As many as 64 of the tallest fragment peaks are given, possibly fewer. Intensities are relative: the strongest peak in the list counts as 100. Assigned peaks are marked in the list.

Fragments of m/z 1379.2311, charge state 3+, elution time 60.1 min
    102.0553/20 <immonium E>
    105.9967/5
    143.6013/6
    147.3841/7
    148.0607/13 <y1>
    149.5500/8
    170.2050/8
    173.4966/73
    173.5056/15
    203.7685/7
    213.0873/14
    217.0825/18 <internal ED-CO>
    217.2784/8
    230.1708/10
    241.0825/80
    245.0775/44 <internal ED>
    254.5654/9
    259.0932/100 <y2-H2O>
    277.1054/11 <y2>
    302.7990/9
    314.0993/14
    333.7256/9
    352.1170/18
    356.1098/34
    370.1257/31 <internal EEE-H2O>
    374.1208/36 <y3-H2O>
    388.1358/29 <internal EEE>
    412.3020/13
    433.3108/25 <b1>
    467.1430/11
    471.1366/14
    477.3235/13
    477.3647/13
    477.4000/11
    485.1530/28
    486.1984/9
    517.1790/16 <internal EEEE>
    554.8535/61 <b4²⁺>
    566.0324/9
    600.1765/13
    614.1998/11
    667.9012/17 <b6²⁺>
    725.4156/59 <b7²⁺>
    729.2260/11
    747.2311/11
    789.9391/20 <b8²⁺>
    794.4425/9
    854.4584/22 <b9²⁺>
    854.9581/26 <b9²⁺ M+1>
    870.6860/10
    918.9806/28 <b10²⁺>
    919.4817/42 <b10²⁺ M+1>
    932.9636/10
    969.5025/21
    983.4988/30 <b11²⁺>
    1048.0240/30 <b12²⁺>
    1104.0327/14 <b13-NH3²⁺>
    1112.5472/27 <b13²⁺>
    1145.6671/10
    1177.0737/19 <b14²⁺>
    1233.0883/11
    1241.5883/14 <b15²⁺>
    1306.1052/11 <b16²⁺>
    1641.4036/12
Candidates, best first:
1. [+304.2071]-KK[+304.2071]NEPEDEEEEEEEEEEEDDEEEEEDEE, 0.99
Precursor mass error: +0.3 ppm | Bond coverage: 15 of 27 | Protein: High mobility group protein B2 (Hmgb2, P30681) | Protein's organism: Mus musculus | Observed mass: 4134.671 Da | Residues the ladder does not order: K2-E4, P5-E6, E17-D26

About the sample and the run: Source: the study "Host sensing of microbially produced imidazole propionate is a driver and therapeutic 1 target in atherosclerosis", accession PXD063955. organism=Mus musculus. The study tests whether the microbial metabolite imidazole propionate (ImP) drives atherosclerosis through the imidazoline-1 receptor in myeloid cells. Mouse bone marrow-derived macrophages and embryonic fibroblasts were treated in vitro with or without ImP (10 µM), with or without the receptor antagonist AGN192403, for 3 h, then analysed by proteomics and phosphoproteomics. enzyme=trypsin. Data were collected with HCD fragmentation on Orbitrap Fusion.